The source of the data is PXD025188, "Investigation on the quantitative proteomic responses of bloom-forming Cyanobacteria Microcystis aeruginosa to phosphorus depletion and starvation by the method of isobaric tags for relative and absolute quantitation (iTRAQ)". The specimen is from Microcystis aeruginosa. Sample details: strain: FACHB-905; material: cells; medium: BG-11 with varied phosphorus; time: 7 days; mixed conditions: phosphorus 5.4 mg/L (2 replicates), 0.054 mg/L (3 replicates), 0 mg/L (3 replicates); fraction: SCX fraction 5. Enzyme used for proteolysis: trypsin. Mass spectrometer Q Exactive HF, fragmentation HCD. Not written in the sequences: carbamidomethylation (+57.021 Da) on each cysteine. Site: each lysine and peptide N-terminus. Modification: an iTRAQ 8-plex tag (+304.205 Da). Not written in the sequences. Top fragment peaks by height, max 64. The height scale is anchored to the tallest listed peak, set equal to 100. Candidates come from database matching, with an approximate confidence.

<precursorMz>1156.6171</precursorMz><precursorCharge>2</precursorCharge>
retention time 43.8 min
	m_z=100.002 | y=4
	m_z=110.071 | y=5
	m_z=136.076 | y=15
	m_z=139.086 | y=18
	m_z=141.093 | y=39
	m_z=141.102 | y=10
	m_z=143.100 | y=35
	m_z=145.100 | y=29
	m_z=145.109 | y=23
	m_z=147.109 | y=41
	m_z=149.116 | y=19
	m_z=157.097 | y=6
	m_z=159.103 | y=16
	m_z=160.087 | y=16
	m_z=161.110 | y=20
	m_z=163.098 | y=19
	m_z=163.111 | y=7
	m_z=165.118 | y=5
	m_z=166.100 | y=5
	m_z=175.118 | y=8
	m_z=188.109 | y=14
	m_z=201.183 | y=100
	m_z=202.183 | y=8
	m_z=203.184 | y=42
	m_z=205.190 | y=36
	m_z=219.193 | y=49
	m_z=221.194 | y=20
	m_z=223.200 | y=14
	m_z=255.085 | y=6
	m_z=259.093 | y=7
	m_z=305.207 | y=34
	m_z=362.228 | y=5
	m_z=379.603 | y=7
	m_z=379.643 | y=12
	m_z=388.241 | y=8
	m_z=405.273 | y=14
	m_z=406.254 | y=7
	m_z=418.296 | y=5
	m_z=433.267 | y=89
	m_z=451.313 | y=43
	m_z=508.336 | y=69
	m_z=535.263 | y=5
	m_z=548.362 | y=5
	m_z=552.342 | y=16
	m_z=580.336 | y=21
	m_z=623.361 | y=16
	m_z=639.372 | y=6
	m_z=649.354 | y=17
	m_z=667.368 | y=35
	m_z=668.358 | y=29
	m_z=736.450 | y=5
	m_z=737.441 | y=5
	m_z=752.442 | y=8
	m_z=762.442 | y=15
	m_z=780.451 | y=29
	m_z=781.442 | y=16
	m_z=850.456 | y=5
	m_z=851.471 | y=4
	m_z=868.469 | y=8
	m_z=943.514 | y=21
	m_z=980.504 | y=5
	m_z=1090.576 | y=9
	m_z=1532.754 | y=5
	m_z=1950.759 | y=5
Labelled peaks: imm. Y (136.076) | a1+ (405.273) | b1+ (433.267) | y1+ (451.313) | y2+ (508.336) | a2+ (552.342) | b2+ (580.336) | y3+ (623.361) | a3+ (639.372) | b3-H2O+ (649.354) | b3+ (667.368) | y4+ (736.450) | b4-H2O+ (762.442) | b4+ (780.451) | y5+ (851.471) | b5+ (943.514) | y6+ (980.504) | b6+ (1090.576) | y10+ (1532.754)
Likeliest peptide: QFSIYFLEEN(+0.98)IN(+0.98)GK, 0.95
Explained intensity: 35%; Bonds covered: 12 of 13; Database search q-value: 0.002; Protein: DUF2996 domain-containing protein (MAE_13310, B0JTW5); Protein's organism: Microcystis aeruginosa; Measured neutral mass: 2311.220 Da; Order taken from the database: L7-E8